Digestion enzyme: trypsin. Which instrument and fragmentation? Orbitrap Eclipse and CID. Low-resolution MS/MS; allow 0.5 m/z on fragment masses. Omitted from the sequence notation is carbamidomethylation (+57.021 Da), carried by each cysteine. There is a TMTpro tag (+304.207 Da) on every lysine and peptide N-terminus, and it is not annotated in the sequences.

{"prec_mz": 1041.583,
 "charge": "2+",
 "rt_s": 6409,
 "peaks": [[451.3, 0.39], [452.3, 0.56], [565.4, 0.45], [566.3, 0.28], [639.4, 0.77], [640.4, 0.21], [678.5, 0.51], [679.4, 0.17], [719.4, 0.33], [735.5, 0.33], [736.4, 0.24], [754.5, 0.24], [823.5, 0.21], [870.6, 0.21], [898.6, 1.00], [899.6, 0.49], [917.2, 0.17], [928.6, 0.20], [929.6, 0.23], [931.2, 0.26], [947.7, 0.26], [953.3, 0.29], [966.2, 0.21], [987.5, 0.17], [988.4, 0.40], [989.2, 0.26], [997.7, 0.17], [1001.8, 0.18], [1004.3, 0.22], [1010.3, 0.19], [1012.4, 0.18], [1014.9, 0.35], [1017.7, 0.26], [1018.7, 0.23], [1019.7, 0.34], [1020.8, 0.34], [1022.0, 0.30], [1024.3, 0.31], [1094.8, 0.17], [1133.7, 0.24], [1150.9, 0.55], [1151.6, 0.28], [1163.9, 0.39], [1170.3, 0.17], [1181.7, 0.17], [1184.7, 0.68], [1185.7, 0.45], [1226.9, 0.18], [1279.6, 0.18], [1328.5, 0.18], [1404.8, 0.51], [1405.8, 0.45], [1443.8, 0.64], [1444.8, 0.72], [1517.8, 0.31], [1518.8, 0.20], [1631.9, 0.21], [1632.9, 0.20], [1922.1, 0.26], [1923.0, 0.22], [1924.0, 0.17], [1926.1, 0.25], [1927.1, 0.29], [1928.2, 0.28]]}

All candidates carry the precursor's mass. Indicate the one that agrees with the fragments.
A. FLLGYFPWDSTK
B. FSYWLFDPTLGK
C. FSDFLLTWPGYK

A (FLLGYFPWDSTK).

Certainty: almost certain
Interpreted peaks: 451.3 is y1, 639.4 is y3, 754.5 is y4, 1184.7 is y7, 1404.8 is y9, 1517.8 is y10, 452.3 is b1, 565.4 is b2, 678.5 is b3, 735.5 is b4, 898.6 is b5, 1443.8 is b9, 1631.9 is b11, 870.6 is a5, 640.4 is y3 13C, 679.4 is b3 13C, 899.6 is b5 13C, 1185.7 is y7 13C, 1405.8 is y9 13C, 1444.8 is b9 13C, 1518.8 is y10 13C, 1632.9 is b11 13C